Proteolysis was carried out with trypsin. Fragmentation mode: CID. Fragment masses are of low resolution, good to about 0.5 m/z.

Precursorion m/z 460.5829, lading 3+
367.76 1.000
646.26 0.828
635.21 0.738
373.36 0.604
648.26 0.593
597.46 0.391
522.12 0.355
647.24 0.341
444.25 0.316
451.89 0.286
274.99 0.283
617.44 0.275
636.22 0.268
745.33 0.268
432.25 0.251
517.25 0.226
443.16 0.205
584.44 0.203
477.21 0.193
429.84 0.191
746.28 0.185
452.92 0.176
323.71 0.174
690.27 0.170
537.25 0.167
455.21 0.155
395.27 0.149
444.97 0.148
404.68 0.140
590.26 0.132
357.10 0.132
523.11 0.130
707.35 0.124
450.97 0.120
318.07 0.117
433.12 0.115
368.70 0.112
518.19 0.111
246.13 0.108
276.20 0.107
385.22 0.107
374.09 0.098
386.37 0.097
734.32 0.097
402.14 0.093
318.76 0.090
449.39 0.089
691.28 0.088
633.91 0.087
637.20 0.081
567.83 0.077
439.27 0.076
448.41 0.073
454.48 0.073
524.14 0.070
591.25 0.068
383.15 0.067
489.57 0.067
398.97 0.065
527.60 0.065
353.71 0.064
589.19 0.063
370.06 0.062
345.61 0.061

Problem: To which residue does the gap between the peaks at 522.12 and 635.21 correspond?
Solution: The two peaks differ by 113.09; this matches leucine or isoleucine (L/I), residue mass 113.08.

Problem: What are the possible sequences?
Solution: RYAMLVEDGVVK [99%]

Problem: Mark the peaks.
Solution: y(2) at 246.13, b(5)++ at 318.07, y(6)++ at 323.71, b(6)++ at 367.76, y(7)++ at 373.36, b(3)-NH3 at 374.09, y(4)-NH3 at 385.22, y(4) at 402.14, y(8)++ at 429.84, b(7)++ at 432.25, y(5) at 517.25, b(4) at 522.12, b(4) isotope at 523.11, b(10)++ at 567.83, b(11)++ at 617.44, b(5) at 635.21, b(5) isotope at 636.22, y(6) at 646.26, y(6) isotope at 647.24, b(6) at 734.32, y(7) at 745.33

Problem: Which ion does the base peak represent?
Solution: m/z 367.76 corresponds to b(6)++, i.e. the first 6 residues (RYAMLV), charge 2+.

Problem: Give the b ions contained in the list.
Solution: b4, b5, b6, b7, b10 and b11.